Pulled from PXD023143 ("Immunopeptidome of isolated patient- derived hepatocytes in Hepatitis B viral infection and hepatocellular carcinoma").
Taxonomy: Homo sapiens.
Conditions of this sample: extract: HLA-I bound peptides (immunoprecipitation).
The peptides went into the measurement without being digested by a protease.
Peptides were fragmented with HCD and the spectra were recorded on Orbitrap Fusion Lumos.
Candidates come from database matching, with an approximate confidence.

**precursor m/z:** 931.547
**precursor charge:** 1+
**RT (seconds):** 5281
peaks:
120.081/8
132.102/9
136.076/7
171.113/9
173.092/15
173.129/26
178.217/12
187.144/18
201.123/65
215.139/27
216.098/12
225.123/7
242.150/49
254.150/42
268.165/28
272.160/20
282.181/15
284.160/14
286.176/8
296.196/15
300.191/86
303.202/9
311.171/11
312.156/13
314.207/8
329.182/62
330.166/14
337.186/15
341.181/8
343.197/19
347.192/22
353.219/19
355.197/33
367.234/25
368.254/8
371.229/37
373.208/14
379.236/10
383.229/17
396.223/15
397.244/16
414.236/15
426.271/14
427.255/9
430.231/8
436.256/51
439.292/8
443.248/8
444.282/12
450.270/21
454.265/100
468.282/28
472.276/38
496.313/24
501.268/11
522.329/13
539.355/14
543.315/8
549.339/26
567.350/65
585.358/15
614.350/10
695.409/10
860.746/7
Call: SLVATLQSL, 99%
Modified residues: none
Molecular formula: C41H74N10O14
Matched intensity: 53%
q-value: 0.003
Taxon: Homo sapiens
Stretches of unproven order: S1-L2, Q7-S8
Peak assignments:
132.102 y(1)
173.129 a(2)
201.123 b(2)
254.150 int(VAT-18)
268.165 int(ATL-18)
272.160 int(VAT)
286.176 int(ATL)
300.191 b(3)
329.182 y(3)-18
343.197 int(TLQ)
347.192 y(3)
353.219 b(4)-18
371.229 b(4)
414.236 int(ATLQ)
430.231 int(TLQS)
443.248 y(4)-17
444.282 a(5)
454.265 b(5)-18
472.276 b(5)
543.315 y(5)-18
567.350 b(6)-18
585.358 b(6)
614.350 y(6)-18
695.409 b(7)-18